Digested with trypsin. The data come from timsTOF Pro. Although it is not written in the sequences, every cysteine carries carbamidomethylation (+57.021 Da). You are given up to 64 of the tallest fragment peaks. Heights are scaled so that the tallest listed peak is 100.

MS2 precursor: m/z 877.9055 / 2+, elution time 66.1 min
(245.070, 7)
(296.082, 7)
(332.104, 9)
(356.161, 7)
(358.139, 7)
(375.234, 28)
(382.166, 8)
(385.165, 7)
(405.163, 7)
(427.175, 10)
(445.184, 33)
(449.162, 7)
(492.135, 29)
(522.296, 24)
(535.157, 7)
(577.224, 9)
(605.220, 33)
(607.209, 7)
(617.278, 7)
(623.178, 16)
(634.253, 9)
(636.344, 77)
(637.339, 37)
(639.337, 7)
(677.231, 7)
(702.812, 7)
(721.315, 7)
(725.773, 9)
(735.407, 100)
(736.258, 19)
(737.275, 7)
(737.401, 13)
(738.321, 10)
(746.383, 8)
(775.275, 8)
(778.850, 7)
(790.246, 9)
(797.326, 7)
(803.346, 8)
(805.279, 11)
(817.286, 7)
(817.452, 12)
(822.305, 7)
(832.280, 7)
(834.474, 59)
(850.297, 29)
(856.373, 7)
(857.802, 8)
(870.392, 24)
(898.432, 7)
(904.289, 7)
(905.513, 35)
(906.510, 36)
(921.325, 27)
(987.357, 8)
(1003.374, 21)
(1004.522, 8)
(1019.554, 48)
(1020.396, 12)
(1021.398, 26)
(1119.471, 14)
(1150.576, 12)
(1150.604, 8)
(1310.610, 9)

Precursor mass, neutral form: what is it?
With 1.00728 as the proton mass, (m/z − 1.00728) × 2 = 1753.796 Da.

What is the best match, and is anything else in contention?
LSDECMNAVVNFLSR 99%

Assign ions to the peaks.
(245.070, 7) [n/a]
(296.082, 7) [n/a]
(332.104, 9) [int SDE]
(356.161, 7) [n/a]
(358.139, 7) [n/a]
(375.234, 28) [y3]
(382.166, 8) [n/a]
(385.165, 7) [n/a]
(405.163, 7) [n/a]
(427.175, 10) [b4-H2O]
(445.184, 33) [b4]
(449.162, 7) [n/a]
(492.135, 29) [int SDEC]
(522.296, 24) [y4]
(535.157, 7) [int ECMN]
(577.224, 9) [a5]
(605.220, 33) [b5]
(607.209, 7) [n/a]
(617.278, 7) [n/a]
(623.178, 16) [n/a]
(634.253, 9) [n/a]
(636.344, 77) [y5]
(637.339, 37) [n/a]
(639.337, 7) [n/a]
(677.231, 7) [n/a]
(702.812, 7) [n/a]
(721.315, 7) [n/a]
(725.773, 9) [n/a]
(735.407, 100) [y6]
(736.258, 19) [b6]
(737.275, 7) [n/a]
(737.401, 13) [n/a]
(738.321, 10) [n/a]
(746.383, 8) [n/a]
(775.275, 8) [n/a]
(778.850, 7) [n/a]
(790.246, 9) [n/a]
(797.326, 7) [n/a]
(803.346, 8) [n/a]
(805.279, 11) [n/a]
(817.286, 7) [n/a]
(817.452, 12) [y7-NH3]
(822.305, 7) [a7]
(832.280, 7) [b7-H2O]
(834.474, 59) [y7]
(850.297, 29) [b7]
(856.373, 7) [n/a]
(857.802, 8) [n/a]
(870.392, 24) [n/a]
(898.432, 7) [n/a]
(904.289, 7) [n/a]
(905.513, 35) [y8]
(906.510, 36) [y8 iso1]
(921.325, 27) [b8]
(987.357, 8) [n/a]
(1003.374, 21) [b9-NH3]
(1004.522, 8) [n/a]
(1019.554, 48) [y9]
(1020.396, 12) [b9]
(1021.398, 26) [n/a]
(1119.471, 14) [b10]
(1150.576, 12) [n/a]
(1150.604, 8) [y10]
(1310.610, 9) [y11]

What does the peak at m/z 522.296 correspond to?
The m/z 522.296 peak is y4, meaning the last 4 residues (FLSR), charge 1+.